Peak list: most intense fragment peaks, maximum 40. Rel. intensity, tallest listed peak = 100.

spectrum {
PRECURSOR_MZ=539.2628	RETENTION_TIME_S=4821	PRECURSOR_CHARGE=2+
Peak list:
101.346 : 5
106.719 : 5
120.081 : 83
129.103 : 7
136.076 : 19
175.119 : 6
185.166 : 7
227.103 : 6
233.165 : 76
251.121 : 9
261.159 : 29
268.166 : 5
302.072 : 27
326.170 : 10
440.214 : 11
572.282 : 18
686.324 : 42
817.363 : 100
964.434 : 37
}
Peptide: IFMNSYFR - 99%
Mods: none | Molecular formula: C51H72N12O12S | Calculated monoisotopic mass: 1076.5113 Da | Precursor error: -0.3 ppm | Backbone bonds with an ion: 5 of 7 | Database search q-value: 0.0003 | From protein: Glycerol-3-phosphate dehydrogenase [NAD(P)+] (gpsA, A0A3S6QMS8) | Protein's organism: Liquorilactobacillus hordei | Precursor neutral mass: 1076.511 Da
Fragment ions: 817.363 y6; 120.081 Imm-F; 233.165 a2; 686.324 y5; 964.434 y7; 261.159 b2; 136.076 Imm-Y; 572.282 y4; 175.119 y1

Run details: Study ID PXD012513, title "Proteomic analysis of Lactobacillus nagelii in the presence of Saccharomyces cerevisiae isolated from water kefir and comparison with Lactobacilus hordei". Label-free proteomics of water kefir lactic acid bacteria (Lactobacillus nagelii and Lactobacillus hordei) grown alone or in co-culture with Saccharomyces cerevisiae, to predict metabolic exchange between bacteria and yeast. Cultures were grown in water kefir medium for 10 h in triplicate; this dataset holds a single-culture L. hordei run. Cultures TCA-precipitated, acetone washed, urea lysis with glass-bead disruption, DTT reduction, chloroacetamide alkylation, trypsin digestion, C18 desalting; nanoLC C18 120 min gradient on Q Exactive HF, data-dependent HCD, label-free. Experimental condition: organism: Liquorilactobacillus hordei; strain: TMW 1.1822; material: whole culture cells; treatment: none (single culture); time: 10 hour; medium: water kefir medium. Protein cleavage by trypsin. MS instrument: Q Exactive HF | fragmentation: HCD.